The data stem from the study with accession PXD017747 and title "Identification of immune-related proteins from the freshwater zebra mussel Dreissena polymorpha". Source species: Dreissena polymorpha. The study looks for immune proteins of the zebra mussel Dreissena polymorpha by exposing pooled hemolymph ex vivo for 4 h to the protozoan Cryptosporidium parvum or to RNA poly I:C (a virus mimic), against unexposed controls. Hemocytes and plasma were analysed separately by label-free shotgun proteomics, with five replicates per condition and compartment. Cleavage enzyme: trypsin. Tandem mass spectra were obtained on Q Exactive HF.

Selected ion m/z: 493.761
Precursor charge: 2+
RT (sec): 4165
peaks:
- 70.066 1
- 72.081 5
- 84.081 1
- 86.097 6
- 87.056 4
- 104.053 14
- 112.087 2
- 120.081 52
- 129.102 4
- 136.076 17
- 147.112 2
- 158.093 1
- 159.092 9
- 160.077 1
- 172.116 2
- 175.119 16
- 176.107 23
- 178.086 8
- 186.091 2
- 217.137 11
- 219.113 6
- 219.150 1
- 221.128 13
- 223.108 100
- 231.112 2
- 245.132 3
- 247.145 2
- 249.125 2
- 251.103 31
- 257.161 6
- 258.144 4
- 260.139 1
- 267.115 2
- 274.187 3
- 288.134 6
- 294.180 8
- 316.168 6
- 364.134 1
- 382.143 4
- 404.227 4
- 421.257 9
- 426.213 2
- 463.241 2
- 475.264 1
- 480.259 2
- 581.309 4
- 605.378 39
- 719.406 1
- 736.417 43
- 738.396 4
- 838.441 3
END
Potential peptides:
- SYMLAFVR, probability 0.98
Mods: none
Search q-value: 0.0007
From protein: Vitellogenin domain-containing protein (DPMN_192633, A0A9D4BFA6)
Protein positions: 632-639
Precursor neutral mass: 985.507 Da
Matched peaks: 223.108 (a2); 120.081 (imm F); 736.417 (y6); 605.378 (y5); 251.103 (b2); 136.076 (imm Y); 175.119 (y1); 104.053 (imm M); 217.137 (internal-ML-CO); 421.257 (y3); 86.097 (imm L/I); 219.113 (internal-AF); 257.161 (y2-NH3); 316.168 (internal-MLA); 72.081 (imm V); 382.143 (b3); 404.227 (y3-NH3); 274.187 (y2); 245.132 (internal-ML); 247.145 (internal-FV); 112.087 (imm R-NH3); 364.134 (b3-H2O); 475.264 (y4-NH3); 219.150 (internal-FV-CO); 158.093 (y1-NH3)